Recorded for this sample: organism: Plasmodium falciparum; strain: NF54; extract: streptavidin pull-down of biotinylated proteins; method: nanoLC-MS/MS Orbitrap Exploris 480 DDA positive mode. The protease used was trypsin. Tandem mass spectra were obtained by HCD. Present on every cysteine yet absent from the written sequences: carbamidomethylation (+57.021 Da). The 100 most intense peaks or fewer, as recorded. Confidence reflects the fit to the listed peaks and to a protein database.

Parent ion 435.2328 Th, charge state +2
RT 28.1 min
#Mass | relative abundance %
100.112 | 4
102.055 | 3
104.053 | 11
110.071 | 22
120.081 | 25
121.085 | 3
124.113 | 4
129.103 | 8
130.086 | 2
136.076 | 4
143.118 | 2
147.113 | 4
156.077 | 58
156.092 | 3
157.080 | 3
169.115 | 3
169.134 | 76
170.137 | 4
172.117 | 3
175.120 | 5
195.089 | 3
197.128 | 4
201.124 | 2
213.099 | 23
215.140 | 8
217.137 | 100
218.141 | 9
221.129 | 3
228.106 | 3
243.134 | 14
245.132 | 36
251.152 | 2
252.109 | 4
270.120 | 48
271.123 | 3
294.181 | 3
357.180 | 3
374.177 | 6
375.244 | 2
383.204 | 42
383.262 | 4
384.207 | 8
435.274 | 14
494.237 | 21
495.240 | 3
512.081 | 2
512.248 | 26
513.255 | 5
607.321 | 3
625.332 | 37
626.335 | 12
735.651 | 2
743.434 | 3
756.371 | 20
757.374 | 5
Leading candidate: IMIEIGGH, almost certain, 99%
Modified residues: none; Elemental formula: C38H64N10O11S; Mass error: +3.9 ppm; Explained intensity: 73%; Bonds covered: 7 of 7; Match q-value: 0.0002; Precursor neutral mass: 868.451 Da
Labelled peaks: 217.137: a2, 156.077: y1, 270.120: y3, 383.204: y4, 625.332: y6, 245.132: b2, 512.248: y5, 213.099: y2, 110.071: Imm-H, 494.237: y5-H2O, 756.371: y7, 243.134: internal IE, 626.335: y6 M+1, 104.053: Imm-M, 218.141: a2 M+1, 215.140: internal IE-CO, 384.207: y4 M+1, 374.177: internal MIE, 757.374: y7 M+1, 513.255: y5 M+1, 252.109: y3-H2O, 271.123: y3 M+1, 495.240: y5-H2O M+1, 357.180: internal EIGG, 195.089: y2-H2O, 607.321: y6-H2O, 157.080: y1 M+1, 102.055: Imm-E